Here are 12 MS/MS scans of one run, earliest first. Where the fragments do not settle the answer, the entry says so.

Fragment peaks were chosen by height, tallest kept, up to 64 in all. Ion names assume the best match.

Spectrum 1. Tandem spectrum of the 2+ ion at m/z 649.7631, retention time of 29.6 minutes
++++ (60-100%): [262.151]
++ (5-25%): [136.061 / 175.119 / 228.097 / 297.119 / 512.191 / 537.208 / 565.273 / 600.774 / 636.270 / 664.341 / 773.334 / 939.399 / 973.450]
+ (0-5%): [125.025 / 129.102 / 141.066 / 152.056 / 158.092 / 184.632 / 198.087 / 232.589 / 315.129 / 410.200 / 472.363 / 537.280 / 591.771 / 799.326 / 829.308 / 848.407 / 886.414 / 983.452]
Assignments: 141.066 b2-H3PO4, 158.092 y1-NH3, 175.119 y1, 228.097 b3-H3PO4, 262.151 y2, 315.129 b4-H3PO4, 512.191 HVC[+57.0215]D internal, 537.208 y4, 565.273 b6-H3PO4, 600.774 parent-H3PO4++, 636.270 y5, 664.341 b7-H3PO4, 773.334 y6, 886.414 y7, 939.399 b9-H3PO4, 973.450 y8
Proposed peptide: S[+79.9663]ASSLHVC[+57.0215]DSR
ID confidence: moderate, 80%
Next best: SAS[+79.9663]SLHVC[+57.0215]DSR (very low, 15%)
Localization is not certain.

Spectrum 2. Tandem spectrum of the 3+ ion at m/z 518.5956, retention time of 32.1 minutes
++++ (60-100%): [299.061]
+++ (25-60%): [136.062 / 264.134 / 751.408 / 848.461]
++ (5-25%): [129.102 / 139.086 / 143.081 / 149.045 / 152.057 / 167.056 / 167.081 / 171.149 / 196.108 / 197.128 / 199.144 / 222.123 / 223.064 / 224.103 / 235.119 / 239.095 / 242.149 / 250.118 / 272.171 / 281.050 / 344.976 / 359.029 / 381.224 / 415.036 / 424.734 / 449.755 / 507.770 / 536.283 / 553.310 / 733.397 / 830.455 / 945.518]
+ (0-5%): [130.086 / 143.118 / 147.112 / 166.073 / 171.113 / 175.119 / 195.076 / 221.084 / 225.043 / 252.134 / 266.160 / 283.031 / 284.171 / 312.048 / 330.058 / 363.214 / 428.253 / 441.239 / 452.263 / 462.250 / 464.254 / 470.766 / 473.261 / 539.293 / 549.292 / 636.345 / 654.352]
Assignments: 129.102 y1-H2O, 130.086 y1-NH3, 143.081 b2, 147.112 y1, 242.149 b3, 266.160 y2-H2O, 284.171 y2, 363.214 y3-H2O, 381.224 y3, 424.734 y8++, 452.263 y4, 464.254 y9-H2O++, 473.261 y9++, 507.770 y10-H3PO4++, 536.283 y5-NH3, 553.310 y5, 636.345 y6-H2O, 654.352 y6, 733.397 y7-H2O, 751.408 y7, 830.455 y8-H2O, 848.461 y8, 945.518 y9
Proposed peptide: AAVVTS[+79.9663]PPPTTAPHK
ID confidence: very high, 98%
Next best: nothing close
Modified residues: phosphorylation on S6 | Intensity explained: 31% | Bonds covered: 11 of 14 | Order taken from the database: V4-S6

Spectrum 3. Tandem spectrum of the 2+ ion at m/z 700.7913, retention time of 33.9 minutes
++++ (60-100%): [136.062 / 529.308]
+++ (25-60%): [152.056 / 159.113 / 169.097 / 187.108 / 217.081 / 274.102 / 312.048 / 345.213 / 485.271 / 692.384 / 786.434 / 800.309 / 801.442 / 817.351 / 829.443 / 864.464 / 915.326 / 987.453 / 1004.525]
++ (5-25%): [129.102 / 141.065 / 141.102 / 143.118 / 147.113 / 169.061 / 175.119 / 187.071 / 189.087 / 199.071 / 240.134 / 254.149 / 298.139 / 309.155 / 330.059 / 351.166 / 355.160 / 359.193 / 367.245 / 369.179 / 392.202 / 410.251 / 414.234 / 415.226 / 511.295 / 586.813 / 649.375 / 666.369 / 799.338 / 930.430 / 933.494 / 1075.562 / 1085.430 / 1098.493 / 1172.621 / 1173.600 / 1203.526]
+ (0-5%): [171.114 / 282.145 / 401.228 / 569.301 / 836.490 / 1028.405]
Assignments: 129.102 y1-H2O, 147.113 y1, 159.113 a2, 169.097 b2-H2O, 187.108 b2, 274.102 SEG internal, 298.139 b3-H2O, 345.213 y3, 355.160 b4-H2O, 414.234 y4-H3PO4, 485.271 y5-H3PO4, 817.351 y8-H3PO4, 915.326 y8, 930.430 y9-H3PO4, 987.453 y10-H3PO4, 1028.405 y9, 1085.430 y10, 1203.526 y12-H3PO4
Proposed peptide: VSEGLDGC[+57.0215]AS[+79.9663]PTK
ID confidence: very high, 98%
Next best: nothing close
Modified residues: carbamidomethylation on C8 and phosphorylation on S10 | Intensity explained: 34% | Bonds covered: 6 of 12 | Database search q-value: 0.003 | Order taken from the database: V1-S2, D6-S10, P11-T12

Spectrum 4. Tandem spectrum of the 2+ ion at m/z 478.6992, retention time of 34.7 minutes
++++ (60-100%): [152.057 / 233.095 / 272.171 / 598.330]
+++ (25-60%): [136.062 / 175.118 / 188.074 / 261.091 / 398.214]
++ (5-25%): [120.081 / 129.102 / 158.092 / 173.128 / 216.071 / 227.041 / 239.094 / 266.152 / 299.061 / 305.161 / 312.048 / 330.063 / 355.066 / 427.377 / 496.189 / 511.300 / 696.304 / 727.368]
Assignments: 158.092 y1-NH3, 175.118 y1, 233.095 a2, 261.091 b2, 272.171 y2, 398.214 y4-H3PO4, 496.189 y4, 511.300 y5-H3PO4, 598.330 y6-H3PO4, 696.304 y6, 727.368 y7-H3PO4
Proposed peptide: MESLGS[+79.9663]PR
ID confidence: very high, 99%
Next best: nothing close
Modified residues: phosphorylation on S6 | Intensity explained: 63% | Bonds covered: 4 of 7 | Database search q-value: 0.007 | Order taken from the database: M1-E2, S3-L4, G5-S6

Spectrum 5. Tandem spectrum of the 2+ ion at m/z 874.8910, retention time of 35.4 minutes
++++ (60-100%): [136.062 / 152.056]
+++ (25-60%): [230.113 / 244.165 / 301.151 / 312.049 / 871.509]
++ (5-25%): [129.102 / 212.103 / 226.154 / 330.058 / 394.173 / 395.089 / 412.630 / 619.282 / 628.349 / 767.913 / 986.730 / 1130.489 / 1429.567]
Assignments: 129.102 y1-H2O, 212.103 b2-H2O, 226.154 y2-H2O, 230.113 b2, 244.165 y2, 301.151 b3, 619.282 y5, 871.509 y8-H3PO4, 1130.489 b11
Proposed peptide: TQAAGPSS[+79.9663]PPRPPT[+79.9663]PK
ID confidence: moderate, 70%
Next best: TQAAGPS[+79.9663]SPPRPPT[+79.9663]PK (very low, 20%)
Localization is not certain.

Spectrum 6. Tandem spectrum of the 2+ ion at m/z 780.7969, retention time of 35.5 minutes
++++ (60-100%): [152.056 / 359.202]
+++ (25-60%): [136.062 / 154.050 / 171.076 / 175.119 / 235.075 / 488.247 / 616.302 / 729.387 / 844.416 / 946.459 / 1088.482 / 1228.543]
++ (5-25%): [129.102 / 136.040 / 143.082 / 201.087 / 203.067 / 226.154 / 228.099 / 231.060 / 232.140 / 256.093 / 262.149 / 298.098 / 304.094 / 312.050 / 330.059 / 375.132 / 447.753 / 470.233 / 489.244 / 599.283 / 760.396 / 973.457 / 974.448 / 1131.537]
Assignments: 171.076 b2-CH4SO, 175.119 y1, 235.075 b2, 262.149 y2, 304.094 b3-H3PO4, 359.202 y3, 375.132 b4-H3PO4, 470.233 y4-H2O, 488.247 y4, 599.283 y5-NH3, 616.302 y5, 729.387 y6, 844.416 y7, 973.457 y8, 1088.482 y9, 1228.543 y11-H3PO4
Proposed peptide: SM[+15.9949]S[+79.9663]ADEDLQEPSR
ID confidence: very high, 99%
Next best: nothing close
Modified residues: oxidation on M2 and phosphorylation on S3 | Intensity explained: 58% | Bonds covered: 10 of 12 | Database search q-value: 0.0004 | Order taken from the database: S1-M2, S3-A4

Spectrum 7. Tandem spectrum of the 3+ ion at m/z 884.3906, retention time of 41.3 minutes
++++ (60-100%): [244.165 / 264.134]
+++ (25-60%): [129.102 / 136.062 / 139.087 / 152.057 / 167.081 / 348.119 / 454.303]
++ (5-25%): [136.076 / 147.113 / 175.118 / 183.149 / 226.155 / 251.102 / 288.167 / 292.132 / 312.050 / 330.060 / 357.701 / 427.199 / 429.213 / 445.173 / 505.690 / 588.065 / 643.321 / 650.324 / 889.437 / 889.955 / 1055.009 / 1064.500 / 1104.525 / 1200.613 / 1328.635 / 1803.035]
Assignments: 129.102 y1-H2O, 136.076 imm(Y), 147.113 y1, 226.155 y2-H2O, 244.165 y2, 251.102 a2, 348.119 b3-H3PO4, 429.213 PPYA internal, 445.173 b4-H3PO4, 454.303 y4, 889.437 y16++, 1055.009 y19++, 1200.613 y11
Proposed peptide: DYS[+79.9663]PPYAPSHQQYSSSHNAPLPK
ID confidence: high, 90%
Next best: nothing close
Modified residues: phosphorylation on S3 | Intensity explained: 42% | Bonds covered: 6 of 22 | Order taken from the database: D1-P4, P5-A7, P8-Q12, Y13-A19, P20-L21

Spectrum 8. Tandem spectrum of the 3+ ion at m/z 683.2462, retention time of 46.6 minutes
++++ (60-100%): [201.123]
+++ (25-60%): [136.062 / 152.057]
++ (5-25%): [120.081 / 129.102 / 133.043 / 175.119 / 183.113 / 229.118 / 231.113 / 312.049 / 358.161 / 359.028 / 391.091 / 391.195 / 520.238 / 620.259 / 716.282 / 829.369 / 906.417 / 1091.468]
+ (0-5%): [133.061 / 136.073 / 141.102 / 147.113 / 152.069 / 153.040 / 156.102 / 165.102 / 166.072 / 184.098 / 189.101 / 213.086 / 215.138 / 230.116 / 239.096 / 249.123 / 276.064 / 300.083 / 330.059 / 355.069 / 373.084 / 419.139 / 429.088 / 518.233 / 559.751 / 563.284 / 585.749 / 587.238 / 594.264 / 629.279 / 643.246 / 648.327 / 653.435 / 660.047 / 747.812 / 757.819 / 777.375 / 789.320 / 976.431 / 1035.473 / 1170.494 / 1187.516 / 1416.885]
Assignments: 120.081 imm(F), 133.043 imm(C(cam)), 175.119 y1, 201.123 a2, 229.118 b2, 358.161 b3, 391.195 y3, 518.233 y8++, 520.238 y4, 559.751 y9-H3PO4++, 643.246 y10-H3PO4++, 648.327 y5, 777.375 y6, 906.417 y7
Proposed peptide: DLEFC[+57.0215]S[+79.9663]T[+79.9663]EEEKETDR
ID confidence: very high, 99%
Next best: nothing close
Modified residues: carbamidomethylation on C5, phosphorylation on S6 and phosphorylation on T7 | Intensity explained: 45% | Bonds covered: 9 of 14 | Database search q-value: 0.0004 | Order taken from the database: D1-L2, F4-T7, T13-D14

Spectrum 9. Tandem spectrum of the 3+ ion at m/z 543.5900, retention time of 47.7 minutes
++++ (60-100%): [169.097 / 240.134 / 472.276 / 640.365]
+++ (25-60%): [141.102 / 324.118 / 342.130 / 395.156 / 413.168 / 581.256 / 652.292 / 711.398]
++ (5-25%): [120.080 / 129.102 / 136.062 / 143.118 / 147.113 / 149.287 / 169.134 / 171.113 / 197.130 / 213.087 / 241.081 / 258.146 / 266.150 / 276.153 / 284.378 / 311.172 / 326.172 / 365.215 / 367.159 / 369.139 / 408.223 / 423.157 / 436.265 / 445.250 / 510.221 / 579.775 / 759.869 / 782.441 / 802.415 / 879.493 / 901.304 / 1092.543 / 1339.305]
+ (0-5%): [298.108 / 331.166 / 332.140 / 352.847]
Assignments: 129.102 y1-H2O, 141.102 AP-CO internal, 147.113 y1, 169.097 AP internal, 169.134 PV-CO internal, 197.130 PV internal, 240.134 APA internal, 241.081 b2-H3PO4, 258.146 y2-H2O, 266.150 PAP internal, 276.153 y2, 311.172 APAA internal, 326.172 PVE internal, 342.130 b3-H3PO4, 365.215 PAPV internal, 408.223 PAAPA internal, 413.168 b4-H3PO4, 472.276 y4, 510.221 b5-H3PO4, 581.256 b6-H3PO4, 640.365 y6, 652.292 b7-H3PO4, 711.398 y7, 782.441 y8, 879.493 y9
Proposed peptide: [+42.0106]-S[+79.9663]ETAPAAPAAPAPVEK
ID confidence: moderate, 80%
Next best: [+42.0106]-SET[+79.9663]APAAPAAPAPVEK (very low, 20%)
Localization is not certain.

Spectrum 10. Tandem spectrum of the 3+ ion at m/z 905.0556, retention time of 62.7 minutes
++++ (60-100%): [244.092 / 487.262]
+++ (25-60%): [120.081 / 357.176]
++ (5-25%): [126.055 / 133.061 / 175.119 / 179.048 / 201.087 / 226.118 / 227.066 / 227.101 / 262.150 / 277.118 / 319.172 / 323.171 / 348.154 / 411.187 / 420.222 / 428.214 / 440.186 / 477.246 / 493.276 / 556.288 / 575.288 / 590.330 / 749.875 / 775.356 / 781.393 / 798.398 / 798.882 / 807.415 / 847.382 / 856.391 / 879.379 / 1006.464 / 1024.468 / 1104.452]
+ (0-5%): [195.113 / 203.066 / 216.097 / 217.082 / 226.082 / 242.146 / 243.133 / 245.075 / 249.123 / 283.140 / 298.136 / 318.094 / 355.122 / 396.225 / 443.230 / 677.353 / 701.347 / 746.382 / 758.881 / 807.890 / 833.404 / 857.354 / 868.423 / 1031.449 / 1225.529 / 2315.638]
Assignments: 120.081 imm(F), 175.119 y1, 195.113 PP internal, 201.087 EA internal, 216.097 a2, 226.082 b2-H2O, 226.118 PQ internal, 227.066 b2-NH3, 227.101 EP internal, 244.092 b2, 249.123 FE-CO internal, 262.150 y2, 277.118 FE internal, 283.140 PQG internal, 298.136 AEP internal, 319.172 y3, 323.171 PPQ internal, 348.154 AFE internal, 357.176 b3, 396.225 PQGL internal, 411.187 b4-NH3, 420.222 PPPQ internal, 428.214 b4, 440.186 y8++, 477.246 PPPQG internal, 487.262 y5, 493.276 PPQGL internal, 556.288 y6-H3PO4, 590.330 PPPQGL internal, 775.356 b7, 781.393 y8-H3PO4, 856.391 y17-H3PO4++, 868.423 y9-H3PO4, 879.379 y8
Proposed peptide: DQLAFEAEPPPQGLS[+79.9663]SSPQS[+79.9663]PAGSR
ID confidence: moderate, 65%
Next best: DQLAFEAEPPPQGLSS[+79.9663]SPQS[+79.9663]PAGSR (very low, 35%)
Localization is not certain.

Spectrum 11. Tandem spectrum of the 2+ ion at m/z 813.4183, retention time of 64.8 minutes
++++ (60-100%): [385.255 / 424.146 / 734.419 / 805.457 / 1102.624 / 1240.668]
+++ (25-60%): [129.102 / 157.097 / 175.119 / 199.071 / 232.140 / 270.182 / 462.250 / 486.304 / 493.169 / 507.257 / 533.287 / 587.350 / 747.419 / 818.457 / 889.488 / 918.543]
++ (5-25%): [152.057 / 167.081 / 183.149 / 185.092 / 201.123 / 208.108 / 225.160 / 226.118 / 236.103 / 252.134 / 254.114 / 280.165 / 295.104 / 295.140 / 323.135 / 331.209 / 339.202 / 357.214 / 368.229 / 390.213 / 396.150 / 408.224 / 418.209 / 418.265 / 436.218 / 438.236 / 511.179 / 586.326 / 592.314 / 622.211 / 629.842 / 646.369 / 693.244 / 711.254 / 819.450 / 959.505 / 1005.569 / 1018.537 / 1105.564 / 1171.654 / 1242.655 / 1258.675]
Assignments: 129.102 a2, 157.097 b2, 167.081 PS-H2O internal, 175.119 y1, 185.092 PS internal, 201.123 LS internal, 270.182 b3, 339.202 b4-H2O, 357.214 b4, 368.229 y3-NH3, 385.255 y3, 486.304 y4, 586.326 y11-H3PO4++, 587.350 y5, 629.842 y12-H3PO4++, 734.419 y6, 805.457 y7, 918.543 y8, 1005.569 y9, 1102.624 y10, 1171.654 y11-H3PO4, 1240.668 b13-H3PO4, 1258.675 y12-H3PO4
Proposed peptide: GVLSS[+79.9663]PSLAFTTPIR
ID confidence: very high, 99%
Next best: nothing close
Modified residues: phosphorylation on S5 | Intensity explained: 51% | Bonds covered: 12 of 14 | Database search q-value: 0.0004 | Order taken from the database: G1-V2, P13-I14

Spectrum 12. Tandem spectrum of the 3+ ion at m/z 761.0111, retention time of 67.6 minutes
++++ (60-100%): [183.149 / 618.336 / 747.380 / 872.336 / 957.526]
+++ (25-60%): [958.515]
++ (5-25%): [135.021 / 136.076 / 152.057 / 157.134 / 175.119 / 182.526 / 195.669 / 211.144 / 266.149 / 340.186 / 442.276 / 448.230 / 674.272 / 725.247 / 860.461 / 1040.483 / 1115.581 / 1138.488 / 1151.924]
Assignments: 175.119 y1, 183.149 PL-CO internal, 211.144 PL internal, 340.186 PLE internal, 448.230 y3, 618.336 y5, 674.272 b6, 747.380 y6, 860.461 y7, 872.336 b8-H3PO4, 957.526 y8, 1115.581 y10
Proposed peptide: [-17.0265]-QGMSMRES[+79.9663]PVSAPLEGLIC[+57.0215]R
ID confidence: high, 85%
Next best: nothing close
Modified residues: cyclisation to pyroglutamate on the N-terminus, phosphorylation on S8 and carbamidomethylation on C19 | Intensity explained: 71% | Bonds covered: 8 of 19 | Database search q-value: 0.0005 | Order taken from the database: Q1-R6, E7-V10, S11-A12, G16-L17, I18-C19

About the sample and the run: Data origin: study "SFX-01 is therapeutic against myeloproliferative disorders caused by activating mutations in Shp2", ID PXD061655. Organism of origin: Mus musculus. Sample details: material: CD11b+ myeloid bone marrow cells; genotype: Ptpn11 D61G heterozygous; time: 2 h; medium: serum-free medium; extract: TiO2-enriched phosphopeptides. The enzyme used for digestion was trypsin. Measured on Q Exactive.